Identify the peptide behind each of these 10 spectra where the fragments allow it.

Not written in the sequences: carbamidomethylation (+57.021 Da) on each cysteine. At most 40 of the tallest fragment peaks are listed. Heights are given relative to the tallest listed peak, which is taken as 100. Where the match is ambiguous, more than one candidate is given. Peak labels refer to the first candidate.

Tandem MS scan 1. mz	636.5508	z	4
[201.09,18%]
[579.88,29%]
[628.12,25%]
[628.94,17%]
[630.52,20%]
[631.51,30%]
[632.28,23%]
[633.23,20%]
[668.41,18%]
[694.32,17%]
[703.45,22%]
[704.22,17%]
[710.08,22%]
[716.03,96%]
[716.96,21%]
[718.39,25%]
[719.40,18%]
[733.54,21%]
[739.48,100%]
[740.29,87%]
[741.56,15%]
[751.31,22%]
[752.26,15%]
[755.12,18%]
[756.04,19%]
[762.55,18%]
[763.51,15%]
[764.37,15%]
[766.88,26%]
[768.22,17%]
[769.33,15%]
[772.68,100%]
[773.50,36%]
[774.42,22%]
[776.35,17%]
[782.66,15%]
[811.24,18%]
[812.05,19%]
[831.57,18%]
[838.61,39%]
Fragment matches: no assignments
Best match: no confident match
Observed mass: 2542.174 Da

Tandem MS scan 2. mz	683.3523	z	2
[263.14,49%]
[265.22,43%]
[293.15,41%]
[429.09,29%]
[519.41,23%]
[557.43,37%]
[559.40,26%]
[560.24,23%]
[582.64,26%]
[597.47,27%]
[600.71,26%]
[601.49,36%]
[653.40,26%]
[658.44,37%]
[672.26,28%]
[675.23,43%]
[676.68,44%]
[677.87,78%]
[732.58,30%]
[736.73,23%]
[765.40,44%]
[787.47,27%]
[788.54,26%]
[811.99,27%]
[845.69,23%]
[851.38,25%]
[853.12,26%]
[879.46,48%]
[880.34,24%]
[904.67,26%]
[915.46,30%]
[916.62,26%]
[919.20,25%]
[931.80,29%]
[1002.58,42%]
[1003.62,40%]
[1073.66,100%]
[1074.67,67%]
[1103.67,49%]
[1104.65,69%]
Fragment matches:
559.40	y5
787.47	y7 +DL
915.46	y8 +Q
1002.58	y9 +S
1073.66	y10 +A
293.15	b2 +YE
265.22	a2
1074.67	y10 isotope
Best match: YEASQDLLGTLR (prob. 85%)
Modifications: none | Bond coverage: 5 of 11 | Observed mass: 1364.690 Da

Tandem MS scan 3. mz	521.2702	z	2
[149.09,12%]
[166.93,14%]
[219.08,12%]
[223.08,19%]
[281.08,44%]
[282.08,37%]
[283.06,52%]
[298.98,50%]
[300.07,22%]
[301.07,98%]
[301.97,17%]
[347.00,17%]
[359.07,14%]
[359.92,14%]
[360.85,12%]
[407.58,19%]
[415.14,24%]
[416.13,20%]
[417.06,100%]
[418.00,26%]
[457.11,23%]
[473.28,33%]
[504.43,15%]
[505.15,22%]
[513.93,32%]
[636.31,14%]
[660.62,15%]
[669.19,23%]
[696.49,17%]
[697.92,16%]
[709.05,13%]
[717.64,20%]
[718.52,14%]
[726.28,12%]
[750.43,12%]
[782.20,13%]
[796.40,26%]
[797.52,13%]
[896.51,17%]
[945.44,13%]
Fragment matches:
417.06	y4
504.43	y5 +S
301.07	y6(2+) +P
418.00	y4 isotope
Best match: EDVPPSGRGK (prob. 80%)
Observed mass: 1040.526 Da

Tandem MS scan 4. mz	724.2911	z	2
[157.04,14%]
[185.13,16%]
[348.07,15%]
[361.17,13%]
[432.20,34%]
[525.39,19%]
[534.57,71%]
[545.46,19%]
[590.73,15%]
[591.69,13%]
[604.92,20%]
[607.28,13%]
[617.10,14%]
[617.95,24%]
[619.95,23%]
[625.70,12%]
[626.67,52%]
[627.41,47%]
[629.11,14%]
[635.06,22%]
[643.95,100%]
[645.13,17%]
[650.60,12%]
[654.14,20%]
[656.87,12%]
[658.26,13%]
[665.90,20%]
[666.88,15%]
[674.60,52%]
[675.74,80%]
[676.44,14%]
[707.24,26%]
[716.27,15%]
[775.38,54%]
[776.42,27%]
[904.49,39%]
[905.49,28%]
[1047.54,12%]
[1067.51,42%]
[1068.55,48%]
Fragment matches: no assignments
Best match: unknown
Observed mass: 1446.568 Da

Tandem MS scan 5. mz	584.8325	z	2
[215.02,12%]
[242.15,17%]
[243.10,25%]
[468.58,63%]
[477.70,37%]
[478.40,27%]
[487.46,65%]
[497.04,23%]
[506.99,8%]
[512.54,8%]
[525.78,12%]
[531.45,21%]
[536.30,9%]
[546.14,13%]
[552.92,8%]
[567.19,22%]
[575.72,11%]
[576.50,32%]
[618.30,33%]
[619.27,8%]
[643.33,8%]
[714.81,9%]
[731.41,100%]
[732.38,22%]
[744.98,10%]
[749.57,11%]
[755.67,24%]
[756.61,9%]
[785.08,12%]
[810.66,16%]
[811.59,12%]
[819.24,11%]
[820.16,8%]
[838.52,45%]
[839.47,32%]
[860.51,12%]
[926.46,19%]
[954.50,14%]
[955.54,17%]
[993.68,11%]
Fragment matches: no assignments
Best match: no peptide assigned
Observed mass: 1167.650 Da

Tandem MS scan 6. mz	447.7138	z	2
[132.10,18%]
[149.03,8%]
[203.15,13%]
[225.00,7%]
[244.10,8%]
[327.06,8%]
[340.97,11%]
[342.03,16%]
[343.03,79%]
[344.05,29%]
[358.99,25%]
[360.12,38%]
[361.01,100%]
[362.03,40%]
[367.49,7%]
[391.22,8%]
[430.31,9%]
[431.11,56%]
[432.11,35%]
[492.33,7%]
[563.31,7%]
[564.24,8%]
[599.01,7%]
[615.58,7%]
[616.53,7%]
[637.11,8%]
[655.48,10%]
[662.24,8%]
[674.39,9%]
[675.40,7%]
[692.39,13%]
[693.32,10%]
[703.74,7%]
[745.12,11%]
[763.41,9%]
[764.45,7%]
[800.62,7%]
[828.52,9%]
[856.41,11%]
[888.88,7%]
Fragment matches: no assignments
Best match: no reliable match
Observed mass: 893.413 Da

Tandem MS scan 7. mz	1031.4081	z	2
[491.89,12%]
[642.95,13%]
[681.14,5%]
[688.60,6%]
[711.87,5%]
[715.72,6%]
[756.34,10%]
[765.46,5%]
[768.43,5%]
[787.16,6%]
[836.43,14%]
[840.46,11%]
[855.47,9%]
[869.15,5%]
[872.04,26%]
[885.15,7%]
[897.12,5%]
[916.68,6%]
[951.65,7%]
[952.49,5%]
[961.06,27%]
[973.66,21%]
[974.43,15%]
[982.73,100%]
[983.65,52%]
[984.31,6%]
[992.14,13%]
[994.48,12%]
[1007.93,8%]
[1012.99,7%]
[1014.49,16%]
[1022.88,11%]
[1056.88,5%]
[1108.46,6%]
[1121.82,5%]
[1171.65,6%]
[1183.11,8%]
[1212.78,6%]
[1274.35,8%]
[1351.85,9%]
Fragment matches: no assignments
Best match: no peptide assigned
Observed mass: 2060.802 Da

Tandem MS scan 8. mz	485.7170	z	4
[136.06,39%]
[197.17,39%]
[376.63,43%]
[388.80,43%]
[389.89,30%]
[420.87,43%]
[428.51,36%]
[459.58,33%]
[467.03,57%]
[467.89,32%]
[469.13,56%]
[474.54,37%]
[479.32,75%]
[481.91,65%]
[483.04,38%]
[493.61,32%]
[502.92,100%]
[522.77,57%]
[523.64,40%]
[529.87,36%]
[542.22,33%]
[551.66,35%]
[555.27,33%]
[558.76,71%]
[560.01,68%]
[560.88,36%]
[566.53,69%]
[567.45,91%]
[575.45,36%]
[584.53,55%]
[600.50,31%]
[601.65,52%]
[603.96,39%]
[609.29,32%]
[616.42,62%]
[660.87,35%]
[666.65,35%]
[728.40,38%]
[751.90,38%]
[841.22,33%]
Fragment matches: no assignments
Best match: unassigned
Observed mass: 1938.839 Da

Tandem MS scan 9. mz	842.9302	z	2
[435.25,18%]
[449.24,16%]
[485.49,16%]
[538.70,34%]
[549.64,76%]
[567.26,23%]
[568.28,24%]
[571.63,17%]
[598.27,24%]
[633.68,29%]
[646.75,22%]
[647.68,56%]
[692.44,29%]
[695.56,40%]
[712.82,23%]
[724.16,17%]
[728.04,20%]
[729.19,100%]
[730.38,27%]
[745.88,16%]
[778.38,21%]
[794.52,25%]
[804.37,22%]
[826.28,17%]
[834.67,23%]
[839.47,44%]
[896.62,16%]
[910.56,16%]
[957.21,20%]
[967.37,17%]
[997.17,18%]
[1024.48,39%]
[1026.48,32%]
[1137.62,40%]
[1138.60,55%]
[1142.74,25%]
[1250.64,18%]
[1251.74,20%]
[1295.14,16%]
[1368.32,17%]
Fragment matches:
567.26	y5
839.47	y8 +GTN
910.56	y9 +A
1024.48	y10 +N
1137.62	y11 +L
1250.64	y12 +I
435.25	b4
449.24	y4-NH3
Best match: VYATILNAGTNTDGFK (prob. 90%)
Modifications: none | Bond coverage: 6 of 15 | Observed mass: 1683.846 Da

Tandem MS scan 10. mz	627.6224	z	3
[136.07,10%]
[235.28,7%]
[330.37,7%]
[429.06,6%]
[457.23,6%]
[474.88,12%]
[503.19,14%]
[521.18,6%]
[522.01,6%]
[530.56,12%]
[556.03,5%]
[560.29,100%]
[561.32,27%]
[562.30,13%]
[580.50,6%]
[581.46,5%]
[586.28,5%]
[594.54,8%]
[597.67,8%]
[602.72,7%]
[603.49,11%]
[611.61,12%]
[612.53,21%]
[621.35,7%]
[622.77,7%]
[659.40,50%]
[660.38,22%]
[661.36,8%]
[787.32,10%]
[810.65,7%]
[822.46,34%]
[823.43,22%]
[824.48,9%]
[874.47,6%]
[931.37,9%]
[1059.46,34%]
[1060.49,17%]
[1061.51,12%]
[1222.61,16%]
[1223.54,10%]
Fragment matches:
503.19	y5
1222.61	y11
611.61	y11(2+)
659.40	b7
330.37	b7(2+)
560.29	y15-H2O(3+)
1223.54	y11 isotope
Best match: GAGESCPTFPKM(ox)VPGDSK (prob. 75%)
Observed mass: 1879.845 Da

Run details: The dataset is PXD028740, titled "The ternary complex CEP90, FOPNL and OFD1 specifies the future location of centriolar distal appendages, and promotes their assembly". Sampled organism(s): Homo sapiens. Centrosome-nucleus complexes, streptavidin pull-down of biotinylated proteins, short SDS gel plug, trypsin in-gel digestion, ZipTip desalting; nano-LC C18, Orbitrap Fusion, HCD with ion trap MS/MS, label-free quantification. Conditions of this sample: strain: HEK293 Flp-In T-REx; material: centrosome-nucleus complexes; extract: streptavidin pull-down (BioID). Digestion protease: trypsin. Measured on Orbitrap Fusion (CID). Fragment masses are of low resolution, good to about 0.5 m/z.